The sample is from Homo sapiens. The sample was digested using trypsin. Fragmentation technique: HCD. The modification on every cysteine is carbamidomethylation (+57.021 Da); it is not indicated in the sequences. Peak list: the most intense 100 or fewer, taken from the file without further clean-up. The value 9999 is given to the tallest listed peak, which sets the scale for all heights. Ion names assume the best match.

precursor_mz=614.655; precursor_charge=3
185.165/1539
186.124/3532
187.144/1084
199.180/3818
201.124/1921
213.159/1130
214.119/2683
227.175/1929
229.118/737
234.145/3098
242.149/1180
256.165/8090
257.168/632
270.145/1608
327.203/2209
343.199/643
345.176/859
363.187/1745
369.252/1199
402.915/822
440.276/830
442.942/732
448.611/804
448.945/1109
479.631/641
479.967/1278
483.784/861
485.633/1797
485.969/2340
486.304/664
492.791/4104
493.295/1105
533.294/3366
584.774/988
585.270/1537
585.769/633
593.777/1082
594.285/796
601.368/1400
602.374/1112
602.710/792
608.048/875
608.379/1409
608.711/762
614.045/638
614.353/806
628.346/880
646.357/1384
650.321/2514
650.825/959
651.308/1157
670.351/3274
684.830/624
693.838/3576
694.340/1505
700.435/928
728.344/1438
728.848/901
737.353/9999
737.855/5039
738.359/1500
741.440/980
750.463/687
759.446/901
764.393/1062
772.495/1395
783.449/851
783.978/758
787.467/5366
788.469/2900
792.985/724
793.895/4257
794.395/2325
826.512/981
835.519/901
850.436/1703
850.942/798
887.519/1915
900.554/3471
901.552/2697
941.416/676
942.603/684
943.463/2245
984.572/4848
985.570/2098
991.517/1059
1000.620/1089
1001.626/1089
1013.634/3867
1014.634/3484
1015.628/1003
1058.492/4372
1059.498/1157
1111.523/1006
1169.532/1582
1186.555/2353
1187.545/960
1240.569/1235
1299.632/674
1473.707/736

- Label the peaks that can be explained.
  234.145 (y2 +SK); 363.187 (y3 +E); 533.294 (y5 +GI); 670.351 (y6 +H); 943.463 (y8 +CL); 1058.492 (y9 +D); 1186.555 (y10 +Q); 593.777 (y10++); 1299.632 (y11 +L); 650.321 (y11++); 693.838 (y12++ +S); 1473.707 (y13 +S); 737.353 (y13++); 793.895 (y14++ +I); 850.436 (y15++ +L); 256.165 (b2 +[Carbamyl]-VL); 369.252 (b3 +I); 345.176 (y3-H2O); 1169.532 (y10-NH3); 584.774 (y10-H2O++); 585.270 (y10-NH3++); 684.830 (y12-H2O++); 728.344 (y13-H2O++); 199.180 (int. LI-CO); 201.124 (int. IS); 227.175 (int. LI); 242.149 (int. LQ); 257.168 (b2 M+1); 585.769 (y10-NH3++ M+1); 650.825 (y11++ M+1); 694.340 (y12++ M+1); 728.848 (y13-H2O++ M+1); 737.855 (y13++ M+1); 738.359 (y13++ M+2); 794.395 (y14++ M+1); 850.942 (y15++ M+1); 1059.498 (y9 M+1)

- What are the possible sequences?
  [Carbamyl]-VLISSLQDCLHGIESK, probability 99%

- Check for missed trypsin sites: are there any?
  There are none.

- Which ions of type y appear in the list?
  y2, y3, y5, y6, y8, y9, y10, y11, y12, y13, y14 and y15.